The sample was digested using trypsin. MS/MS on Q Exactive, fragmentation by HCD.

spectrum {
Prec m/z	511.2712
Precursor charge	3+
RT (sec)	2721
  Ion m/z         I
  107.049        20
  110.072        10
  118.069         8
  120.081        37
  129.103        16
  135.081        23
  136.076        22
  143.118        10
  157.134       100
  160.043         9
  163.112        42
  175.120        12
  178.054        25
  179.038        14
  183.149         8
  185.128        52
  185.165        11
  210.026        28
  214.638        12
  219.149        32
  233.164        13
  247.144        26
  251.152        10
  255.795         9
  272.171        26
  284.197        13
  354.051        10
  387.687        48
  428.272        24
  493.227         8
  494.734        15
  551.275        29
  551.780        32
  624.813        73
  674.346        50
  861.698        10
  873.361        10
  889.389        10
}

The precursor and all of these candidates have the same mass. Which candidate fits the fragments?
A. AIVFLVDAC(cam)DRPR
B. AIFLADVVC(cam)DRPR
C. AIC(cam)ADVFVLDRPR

A, sequence AIVFLVDAC(cam)DRPR. The b and y ion matches total 12 for A, 6 for B and 6 for C.

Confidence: high
Annotation:
120.081  F immonium
157.134  a2
175.120  y1
185.128  b2
214.638  y3(2+)
219.149  int VF-CO
247.144  int VF
272.171  y2
284.197  b3
387.687  y6(2+)
428.272  y3
494.734  y8(2+)
551.275  y9(2+)
551.780  y9(2+) 13C
624.813  y10(2+)
674.346  y11(2+)
889.389  y7